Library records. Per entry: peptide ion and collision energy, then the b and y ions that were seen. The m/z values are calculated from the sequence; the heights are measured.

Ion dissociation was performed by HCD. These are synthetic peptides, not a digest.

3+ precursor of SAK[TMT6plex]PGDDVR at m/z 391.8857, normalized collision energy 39
159.076=21 b2
175.119=23 y1
274.187=100 y2
329.661=11 y6++
389.214=13 y3
504.241=5 y4
508.290=3 y7++
516.334=15 b3
561.263=35 y5
658.315=24 y6

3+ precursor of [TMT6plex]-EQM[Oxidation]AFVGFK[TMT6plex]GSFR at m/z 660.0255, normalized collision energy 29
175.119=100 y1
322.187=15 y2
359.213=64 b1
409.219=6 y3
466.241=21 y4
485.787=11 y6++
487.271=49 b2
514.298=34 y7++
563.832=23 y8++
634.307=15 b3
637.366=26 y9++
672.885=47 y10++
705.344=36 b4
756.918=17 b9++
810.432=19 y12++
823.499=11 y5
828.945=13 b11++
852.412=21 b5
902.479=47 b12++
970.567=15 y6
1027.589=55 y7
1126.657=19 y8
1273.725=15 y9
1344.763=9 y10

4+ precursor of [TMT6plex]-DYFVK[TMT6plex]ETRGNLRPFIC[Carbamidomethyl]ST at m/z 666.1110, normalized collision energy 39
120.066=62 y1
207.098=28 y2
345.197=100 b1
367.128=14 y3
499.954=7 b8+++
508.260=52 b2
518.961=2 b9+++
556.331=45 b5++
556.975=27 b10+++
594.670=12 b11+++
620.853=60 b6++
646.704=4 b12+++
655.329=62 b3
660.846=14 y11++
671.376=9 b7++
679.055=4 b13+++
711.370=33 y12++
724.333=6 y6
749.427=4 b8++
754.397=23 b4
773.082=8 y17+++
834.959=4 b10++
891.501=11 b11++
954.520=10 y14++
993.519=4 y8
1107.562=5 y9
1164.583=7 y10

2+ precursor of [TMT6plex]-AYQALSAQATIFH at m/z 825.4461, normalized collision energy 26
156.077=100 y1
301.207=9 b1
303.145=95 y2
416.229=15 y3
464.271=7 b2
517.277=10 y4
588.314=7 y5
592.329=8 b3
663.366=12 b4
716.373=4 y6
776.450=29 b5
787.410=3 y7
863.482=15 b6
874.442=4 y8
934.520=15 b7
987.526=2 y9
1058.563=2 y10
1062.578=13 b8
1133.615=13 b9
1234.663=16 b10
1347.747=14 b11
1494.815=16 b12

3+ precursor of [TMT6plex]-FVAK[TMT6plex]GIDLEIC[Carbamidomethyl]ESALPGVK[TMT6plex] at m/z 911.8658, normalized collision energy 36
315.213=7 y4++
371.755=1 y5++
376.276=17 y1
377.239=5 b1
452.805=3 b4++
476.307=3 b2
481.315=3 b5++
532.366=9 y3
537.857=4 b6++
547.344=3 b3
595.371=40 b7++
629.418=100 y4
651.913=9 b8++
716.434=46 b9++
742.502=13 y5
772.976=18 b10++
813.540=5 y6
852.992=13 b11++
900.572=8 y7
904.602=2 b4
917.513=20 b12++
961.029=23 b13++
996.547=18 b14++
1029.614=4 y8
1053.089=9 b15++
1074.708=2 b6
1129.645=1 y17++
1130.127=1 b17++
1431.861=6 b9

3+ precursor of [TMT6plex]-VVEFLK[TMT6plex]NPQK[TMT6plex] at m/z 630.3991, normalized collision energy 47
329.239=100 b1
376.276=65 y1
428.307=43 b2
504.334=17 y2
536.848=3 y5++
557.350=70 b3
587.884=7 b6++
593.390=1 y6++
601.387=78 y3
644.905=5 b7++
666.924=1 y7++
704.418=40 b4
715.430=20 y4
731.445=2 y8++
757.461=1 b9++
780.979=2 y9++
817.502=16 b5
1072.688=1 y5

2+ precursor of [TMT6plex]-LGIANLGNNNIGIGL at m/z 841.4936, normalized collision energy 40
132.102=3 y1
189.123=17 y2
302.207=2 y3
343.254=16 b1
400.276=27 b2
472.313=1 y5
513.360=50 b3
584.397=45 b4
698.440=100 b5
811.524=36 b6
868.545=26 b7
982.588=13 b8
1096.631=10 b9
1210.674=10 b10

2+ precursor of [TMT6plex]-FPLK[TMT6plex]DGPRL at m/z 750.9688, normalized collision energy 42
377.239=27 b1
385.256=4 y3
442.277=100 y4
474.291=2 b2
530.334=9 b5++
557.304=2 y5
558.845=1 b6++
562.853=4 y8++
587.375=3 b3
685.421=2 b8++
914.562=1 y6
944.633=2 b4
1059.660=14 b5
1124.699=16 y8

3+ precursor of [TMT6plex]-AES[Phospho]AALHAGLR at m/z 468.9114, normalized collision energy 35
175.119=18 y1
277.164=92 y5++
288.203=2 y2
301.207=5 b1
333.706=12 y6++
345.224=30 y3
369.224=4 y7++
404.743=2 y8++
416.262=100 y4
430.250=11 b2
495.236=1 b7++
553.320=64 y5
666.405=11 y6
668.285=3 b4
737.442=3 y7
739.323=8 b5
852.407=2 b6

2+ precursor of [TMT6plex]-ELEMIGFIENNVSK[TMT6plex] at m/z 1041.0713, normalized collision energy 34
359.213=56 b1
376.276=42 y1
463.308=69 y2
472.297=39 b2
562.376=20 y3
601.339=91 b3
676.419=16 y4
732.380=100 b4
790.462=36 y5
845.464=82 b5
902.485=41 b6
919.505=36 y6
1049.554=36 b7
1162.638=19 b8
1179.657=12 y8
1236.679=57 y9
1291.681=11 b9
1349.763=14 y10
1405.724=4 b10
1480.803=10 y11
1519.766=4 b11
1609.846=3 y12
1618.835=3 b12

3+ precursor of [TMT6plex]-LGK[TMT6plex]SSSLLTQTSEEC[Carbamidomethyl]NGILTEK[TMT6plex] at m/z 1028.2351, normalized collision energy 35
343.254=22 b1
376.276=100 y1
400.276=4 b2
466.302=6 b5++
505.318=40 y2
509.818=26 b6++
566.361=51 b7++
606.366=66 y3
622.903=60 b8++
673.426=52 b9++
719.450=72 y4
737.456=50 b10++
757.534=6 b3
787.980=27 b11++
831.496=9 b12++
832.534=14 y5
889.556=72 y6
896.017=23 b13++
960.538=30 b14++
1003.599=8 y7
1018.630=14 b6
1040.553=10 b15++
1131.714=23 b7
1163.629=9 y8
1244.798=21 b8
1292.672=7 y9
1345.846=13 b9
1421.714=6 y10
1473.904=8 b10